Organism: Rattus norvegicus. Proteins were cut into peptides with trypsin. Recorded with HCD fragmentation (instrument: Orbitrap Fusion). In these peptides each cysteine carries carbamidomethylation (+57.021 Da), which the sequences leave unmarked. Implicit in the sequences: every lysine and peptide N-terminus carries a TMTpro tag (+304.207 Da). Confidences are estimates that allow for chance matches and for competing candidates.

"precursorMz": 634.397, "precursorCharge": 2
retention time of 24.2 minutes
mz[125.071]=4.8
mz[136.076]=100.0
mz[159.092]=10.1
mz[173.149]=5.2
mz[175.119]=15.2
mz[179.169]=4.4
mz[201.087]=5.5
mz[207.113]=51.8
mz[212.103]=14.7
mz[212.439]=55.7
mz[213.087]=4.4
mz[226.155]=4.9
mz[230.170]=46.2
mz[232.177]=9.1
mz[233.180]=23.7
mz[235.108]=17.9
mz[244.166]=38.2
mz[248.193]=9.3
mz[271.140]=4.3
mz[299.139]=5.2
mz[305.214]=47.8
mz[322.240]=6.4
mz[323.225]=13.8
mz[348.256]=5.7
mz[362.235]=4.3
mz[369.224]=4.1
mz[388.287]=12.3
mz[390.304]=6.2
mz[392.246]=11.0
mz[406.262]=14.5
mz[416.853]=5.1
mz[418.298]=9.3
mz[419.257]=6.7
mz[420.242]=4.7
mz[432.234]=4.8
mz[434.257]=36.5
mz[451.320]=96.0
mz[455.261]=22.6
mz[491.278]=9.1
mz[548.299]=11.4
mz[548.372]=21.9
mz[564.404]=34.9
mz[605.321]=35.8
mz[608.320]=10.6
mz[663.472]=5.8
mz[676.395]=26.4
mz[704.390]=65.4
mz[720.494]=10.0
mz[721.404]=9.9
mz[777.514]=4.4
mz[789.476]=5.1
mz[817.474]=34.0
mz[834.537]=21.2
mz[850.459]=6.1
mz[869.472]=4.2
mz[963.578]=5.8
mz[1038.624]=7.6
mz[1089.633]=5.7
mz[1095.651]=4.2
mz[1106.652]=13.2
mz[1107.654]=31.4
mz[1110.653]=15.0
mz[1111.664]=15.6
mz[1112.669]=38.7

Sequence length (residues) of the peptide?
7 amino acid residues.

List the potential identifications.
EGGGVIK - firm, 99%

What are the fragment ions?
y1	451.320
b5	704.390
whole tag	305.214
b1	434.257
b4	605.321
y2	564.404
b6	817.474
a5	676.395
y6	834.537
a1	406.262
b3	548.299
y4	720.494
b2	491.278
y3	663.472
a6	789.476
y5	777.514
int. GGGV	271.140